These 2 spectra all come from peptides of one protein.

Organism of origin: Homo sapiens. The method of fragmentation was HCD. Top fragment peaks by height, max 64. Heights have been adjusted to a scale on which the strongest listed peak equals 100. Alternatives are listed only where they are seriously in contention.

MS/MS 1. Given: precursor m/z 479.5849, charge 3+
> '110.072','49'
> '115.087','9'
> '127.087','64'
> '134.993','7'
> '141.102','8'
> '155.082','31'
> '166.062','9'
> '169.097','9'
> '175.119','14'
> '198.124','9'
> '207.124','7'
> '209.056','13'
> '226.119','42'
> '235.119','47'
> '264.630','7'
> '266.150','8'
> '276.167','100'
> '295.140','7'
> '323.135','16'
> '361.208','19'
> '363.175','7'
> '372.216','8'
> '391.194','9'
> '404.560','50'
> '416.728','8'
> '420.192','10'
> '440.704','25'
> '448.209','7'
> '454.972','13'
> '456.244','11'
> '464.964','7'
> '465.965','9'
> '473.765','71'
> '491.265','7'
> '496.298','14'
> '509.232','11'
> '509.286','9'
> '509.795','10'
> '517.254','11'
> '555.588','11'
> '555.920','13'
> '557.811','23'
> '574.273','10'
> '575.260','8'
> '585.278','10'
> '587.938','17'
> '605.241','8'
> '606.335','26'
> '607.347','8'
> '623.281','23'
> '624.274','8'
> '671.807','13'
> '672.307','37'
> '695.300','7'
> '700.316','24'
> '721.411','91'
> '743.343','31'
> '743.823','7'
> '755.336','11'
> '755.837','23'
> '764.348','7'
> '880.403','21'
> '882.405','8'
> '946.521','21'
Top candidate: [-17.0265]-QNPPAPQPQHLAR
Match probability: 99%
Fragment annotation:
- 110.072: Imm-H
- 175.119: y1
- 209.056: b2-NH3
- 266.150: internal PPA
- 295.140: a3
- 323.135: b3
- 361.208: y6²⁺
- 404.560: y11³⁺
- 416.728: y7-NH3²⁺
- 420.192: b4
- 473.765: y8²⁺
- 491.265: internal PPAPQ
- 496.298: y4
- 509.286: y9²⁺
- 557.811: y10²⁺
- 606.335: y11²⁺
- 721.411: y6
- 946.521: y8
Likely interfering peptide: GPPHQGPPMHHASGHDTR/4 at m/z 479.72, with b2 155.082, y2 276.167, y3 391.194, b5 517.254, b6 574.273, y5 585.278, y6 672.307, y7 743.343, y8 880.403

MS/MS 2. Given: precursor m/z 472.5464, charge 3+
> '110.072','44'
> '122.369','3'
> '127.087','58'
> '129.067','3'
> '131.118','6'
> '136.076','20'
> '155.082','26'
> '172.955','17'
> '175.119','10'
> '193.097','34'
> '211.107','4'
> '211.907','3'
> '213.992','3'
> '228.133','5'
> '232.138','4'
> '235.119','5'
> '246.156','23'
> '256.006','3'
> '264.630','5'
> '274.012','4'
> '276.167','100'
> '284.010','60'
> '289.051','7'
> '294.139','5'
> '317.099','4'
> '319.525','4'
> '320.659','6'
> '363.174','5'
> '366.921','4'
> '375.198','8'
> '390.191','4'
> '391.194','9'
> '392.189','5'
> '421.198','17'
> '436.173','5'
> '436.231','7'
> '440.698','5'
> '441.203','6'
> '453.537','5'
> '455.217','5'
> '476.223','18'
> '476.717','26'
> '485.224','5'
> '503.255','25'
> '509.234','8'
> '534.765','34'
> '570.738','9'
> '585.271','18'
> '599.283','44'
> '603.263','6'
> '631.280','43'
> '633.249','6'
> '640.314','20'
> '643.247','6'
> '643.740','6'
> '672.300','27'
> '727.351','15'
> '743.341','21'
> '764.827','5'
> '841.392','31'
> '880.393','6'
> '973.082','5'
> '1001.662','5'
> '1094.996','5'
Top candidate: GPPM[+15.9949]HHASGHDTR
Match probability: 99%
Fragment annotation:
- 110.072: Imm-H
- 127.087: a2
- 155.082: b2
- 175.119: y1
- 264.630: y4²⁺
- 276.167: y2
- 363.174: y7-H2O²⁺
- 391.194: y3
- 440.698: y8²⁺
- 441.203: y8²⁺ M+1
- 453.537: y12³⁺
- 509.234: y9²⁺
- 570.738: b11²⁺
- 585.271: y5
- 599.283: y11-CH4SO²⁺
- 631.280: y11²⁺
- 672.300: y6
- 743.341: y7
- 880.393: y8

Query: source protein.
Cleavage stimulation factor subunit 2 tau variant (CSTF2T, Q9H0L4).

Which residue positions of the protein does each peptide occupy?
QNPPAPQPQHLAR (232-244), GPPMHHASGHDTR (361-373).

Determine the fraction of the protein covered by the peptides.
26 of 616 residues covered (4%).